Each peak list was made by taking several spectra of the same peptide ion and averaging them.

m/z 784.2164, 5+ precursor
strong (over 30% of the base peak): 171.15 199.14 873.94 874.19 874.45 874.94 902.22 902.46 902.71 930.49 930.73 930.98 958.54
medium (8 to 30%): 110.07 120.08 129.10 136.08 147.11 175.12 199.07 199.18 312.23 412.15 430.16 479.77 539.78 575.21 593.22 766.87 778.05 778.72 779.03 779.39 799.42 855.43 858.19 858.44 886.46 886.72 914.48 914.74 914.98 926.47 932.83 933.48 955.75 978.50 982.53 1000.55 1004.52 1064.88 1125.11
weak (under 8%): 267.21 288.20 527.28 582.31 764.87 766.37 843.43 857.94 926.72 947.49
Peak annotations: 171.15 is a(2), 199.14 is b(2), 312.23 is b(3), 539.78 is y(9)^2, 136.08 is imm Y, 1064.88 is y(30)^3, 110.07 is imm H, 147.11 is y(1), 129.10 is y(1)-18, 120.08 is imm F, 855.43 is b(17)-17^2, 947.49 is b(19)-17^2
Likeliest peptide: VVILGQDPYHGPGQAHGLAFSVRPGIATPPSLLNM[Oxidation]YK - low, 60%

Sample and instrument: Species: Escherichia coli. Fragmentation was done with HCD.